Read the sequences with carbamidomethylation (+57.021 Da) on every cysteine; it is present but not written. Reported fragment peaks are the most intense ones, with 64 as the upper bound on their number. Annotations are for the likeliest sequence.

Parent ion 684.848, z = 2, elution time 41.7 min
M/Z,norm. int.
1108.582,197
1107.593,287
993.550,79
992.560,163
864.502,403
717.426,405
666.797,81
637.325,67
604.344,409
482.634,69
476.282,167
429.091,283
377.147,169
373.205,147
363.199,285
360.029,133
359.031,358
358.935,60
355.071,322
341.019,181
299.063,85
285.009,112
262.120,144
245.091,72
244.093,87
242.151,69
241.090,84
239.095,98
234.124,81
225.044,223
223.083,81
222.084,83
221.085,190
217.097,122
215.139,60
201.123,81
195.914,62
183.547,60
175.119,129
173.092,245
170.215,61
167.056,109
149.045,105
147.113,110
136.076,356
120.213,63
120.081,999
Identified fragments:
* 120.081 = F immonium
* 604.344 = y5
* 717.426 = y6
* 864.502 = y7
* 1107.593 = y9
* 363.199 = y3
* 377.147 = b3
* 476.282 = y4
* 992.560 = y8
* 262.120 = b2
* 175.119 = y1
* 244.093 = internal DQ
* 234.124 = a2
* 201.123 = internal IS
* 245.091 = b2-17
* 242.151 = internal IQ
Candidate: FNDQFIQISTR
Estimated confidence: 0.99
Next best: n/a
Explained intensity: 48% | Bonds covered: 8 of 10 | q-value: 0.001 | Organism: Homo sapiens

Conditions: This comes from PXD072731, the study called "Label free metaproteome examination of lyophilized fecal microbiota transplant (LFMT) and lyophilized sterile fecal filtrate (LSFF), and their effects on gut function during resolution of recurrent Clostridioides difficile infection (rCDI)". The sample was taken from Homo sapiens. Metaproteomics of stool from recurrent Clostridioides difficile infection patients treated with lyophilized fecal microbiota transplant (LFMT) or lyophilized sterile fecal filtrate (LSFF), at baseline and 24 weeks after treatment. The investigational products themselves were also compared, split into soluble and insoluble fractions. The runs here appear to be the investigational product fractions. Protease: trypsin. The instrument in this experiment was Orbitrap Exploris 480; ions were fragmented by HCD.